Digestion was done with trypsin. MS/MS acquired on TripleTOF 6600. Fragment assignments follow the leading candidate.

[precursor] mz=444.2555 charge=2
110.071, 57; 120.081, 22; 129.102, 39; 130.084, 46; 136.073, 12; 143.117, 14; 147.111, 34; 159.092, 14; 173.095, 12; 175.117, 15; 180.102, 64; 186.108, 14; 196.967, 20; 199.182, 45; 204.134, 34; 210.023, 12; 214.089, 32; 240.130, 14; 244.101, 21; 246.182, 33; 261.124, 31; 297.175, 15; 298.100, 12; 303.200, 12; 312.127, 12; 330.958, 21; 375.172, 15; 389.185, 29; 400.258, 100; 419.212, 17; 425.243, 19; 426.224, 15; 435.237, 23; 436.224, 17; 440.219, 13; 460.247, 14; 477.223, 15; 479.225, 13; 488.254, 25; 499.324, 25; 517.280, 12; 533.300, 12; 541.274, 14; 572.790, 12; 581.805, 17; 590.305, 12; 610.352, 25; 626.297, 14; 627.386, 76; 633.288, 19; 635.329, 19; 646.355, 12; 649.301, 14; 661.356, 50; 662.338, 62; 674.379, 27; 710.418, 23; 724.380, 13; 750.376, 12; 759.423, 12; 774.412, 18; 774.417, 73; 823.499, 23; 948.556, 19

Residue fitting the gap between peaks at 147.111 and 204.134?
The gap equals 57.023 and corresponds to glycine (G), which has a residue mass of 57.021.

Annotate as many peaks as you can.
ion	m/z
y4	400.26
y6	627.39
y7	774.42
y1-H2O	129.10
y2	204.13
y1	147.11
b2	261.12
b3	389.19
b4	488.25
y6-NH3	610.35
y5	499.32
y7-CH4SO	710.42
int M[Oxidation]QV	375.17
b7-NH3	724.38
y3	303.20

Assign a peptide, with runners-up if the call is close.
IM[Oxidation]QVPVGK
Est. probability: 99%

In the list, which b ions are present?
b2, b3 and b4.

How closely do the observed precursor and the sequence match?
The error is +2.1 ppm, given a calculated m/z of 444.2546.